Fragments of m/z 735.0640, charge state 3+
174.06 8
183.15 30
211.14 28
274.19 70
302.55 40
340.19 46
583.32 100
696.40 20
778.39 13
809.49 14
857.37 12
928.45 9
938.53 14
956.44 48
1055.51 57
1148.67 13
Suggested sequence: FTDHGIEGVVPLELLPPDVR - strong, 90%
PTMs: none
Error: +0.8 ppm
Intensity explained: 88%
Cleavages seen: 8 of 19
From protein: THO complex subunit 1 (KK1_036645, A0A151RHC3)
Position in protein: 507-526
Observed mass: 2202.170 Da
Fragment assignments: 183.15 = int. PL-CO; 211.14 = int. PL; 274.19 = y2; 340.19 = y6-NH3++; 583.32 = y5; 696.40 = y6; 809.49 = y7; 857.37 = b8; 928.45 = a9; 938.53 = y8; 956.44 = b9; 1055.51 = b10; 1148.67 = y10

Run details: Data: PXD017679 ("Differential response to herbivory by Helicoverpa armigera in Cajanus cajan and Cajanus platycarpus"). Species: Cajanus cajan. Digestion enzyme: trypsin. The data come from Q Exactive HF.